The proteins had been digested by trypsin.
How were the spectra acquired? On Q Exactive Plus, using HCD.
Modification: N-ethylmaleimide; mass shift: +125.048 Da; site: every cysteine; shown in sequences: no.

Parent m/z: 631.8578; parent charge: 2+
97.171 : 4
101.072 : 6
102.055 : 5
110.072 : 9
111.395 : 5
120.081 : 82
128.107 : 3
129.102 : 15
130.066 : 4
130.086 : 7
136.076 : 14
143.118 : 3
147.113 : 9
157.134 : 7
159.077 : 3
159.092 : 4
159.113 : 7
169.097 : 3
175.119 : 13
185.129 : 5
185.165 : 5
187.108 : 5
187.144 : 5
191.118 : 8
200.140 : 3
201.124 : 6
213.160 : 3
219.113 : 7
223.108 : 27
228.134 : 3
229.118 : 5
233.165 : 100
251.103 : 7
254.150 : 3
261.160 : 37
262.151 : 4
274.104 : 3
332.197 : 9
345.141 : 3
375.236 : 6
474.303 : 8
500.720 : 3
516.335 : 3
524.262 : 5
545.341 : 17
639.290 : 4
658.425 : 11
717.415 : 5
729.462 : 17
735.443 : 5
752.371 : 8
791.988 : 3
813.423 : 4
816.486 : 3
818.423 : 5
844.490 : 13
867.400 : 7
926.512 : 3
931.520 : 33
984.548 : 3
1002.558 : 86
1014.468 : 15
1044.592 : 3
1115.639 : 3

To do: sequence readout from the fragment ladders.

For the precursor at m/z 631.8578 in charge state 2+, the neutral mass is 1261.701 Da.

y series, read from the C-terminus, beginning at water plus a proton (19.018):
y1 175.119: +156.101 = R
y2 262.151: +87.032 = S
y3 375.236: +113.085 = L/I
y4 474.303: +99.067 = V
y5 545.341: +71.038 = A
y6 658.425: +113.084 = L/I
y7 729.462: +71.037 = A
y8 844.490: +115.028 = D
y9 931.520: +87.030 = S
y10 1002.558: +71.038 = A
y11 1115.639: +113.081 = L/I
Mass difference, last y ion to MH+: 147.07 = F

Here is the b series, read from the N-terminus and starting from a proton (1.007):
b2 261.160: +260.153 = tentatively F + L/I, order unknown
b3 332.197: +71.037 = A

Sequence matched: FIASDALAVLSR (theoretical mass 1261.703 Da). The ladders do not distinguish L from I.

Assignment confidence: 99%
Marked peaks: y1 = 175.12, y2 = 262.15, y3 = 375.24, y4 = 474.30, y5 = 545.34, y6 = 658.43, y7 = 729.46, y8 = 844.49, y9 = 931.52, y10 = 1002.56, y11 = 1115.64, b2 = 261.16, b3 = 332.20, y10-H2O = 984.55, a2 = 233.17, IA-CO internal = 157.13, AS internal = 159.08, IA internal = 185.13, VL-CO internal = 185.17, LS internal = 201.12, VL internal = 213.16, ASD internal = 274.10, ASDA internal = 345.14, imm F = 120.08